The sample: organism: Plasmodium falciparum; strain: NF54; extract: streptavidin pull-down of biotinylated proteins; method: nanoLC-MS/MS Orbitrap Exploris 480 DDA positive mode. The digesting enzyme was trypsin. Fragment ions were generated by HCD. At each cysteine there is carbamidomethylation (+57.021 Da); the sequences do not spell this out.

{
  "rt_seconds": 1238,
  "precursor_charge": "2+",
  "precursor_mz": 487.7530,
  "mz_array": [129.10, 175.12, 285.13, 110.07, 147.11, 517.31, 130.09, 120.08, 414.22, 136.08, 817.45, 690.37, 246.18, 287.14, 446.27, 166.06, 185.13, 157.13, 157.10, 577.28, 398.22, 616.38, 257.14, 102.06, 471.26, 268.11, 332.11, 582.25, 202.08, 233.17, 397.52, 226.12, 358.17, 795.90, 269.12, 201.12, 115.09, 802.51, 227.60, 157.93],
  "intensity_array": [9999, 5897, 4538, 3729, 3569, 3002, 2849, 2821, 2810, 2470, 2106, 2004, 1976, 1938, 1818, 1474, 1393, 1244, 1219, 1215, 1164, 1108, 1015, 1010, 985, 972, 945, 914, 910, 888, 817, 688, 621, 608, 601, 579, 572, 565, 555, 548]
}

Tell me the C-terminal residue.
K, lysine.

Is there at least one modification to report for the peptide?
Modifications to report: none.

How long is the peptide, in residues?
Length: 8 residues.

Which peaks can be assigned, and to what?
102.06	immonium E
110.07	immonium H
120.08	immonium F
129.10	y1-H2O
130.09	y1-NH3
147.11	y1
246.18	y2
257.14	a2
285.13	b2
398.22	b3
414.22	y7++
577.28	y5
690.37	y6

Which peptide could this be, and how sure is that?
1) FHISDEVK (98%)
Probably mixed in: GVSNVAALSR [z=2] - b2 157.10, y1 175.12, y4 446.27, y5 517.31, y6 616.38, y8 817.45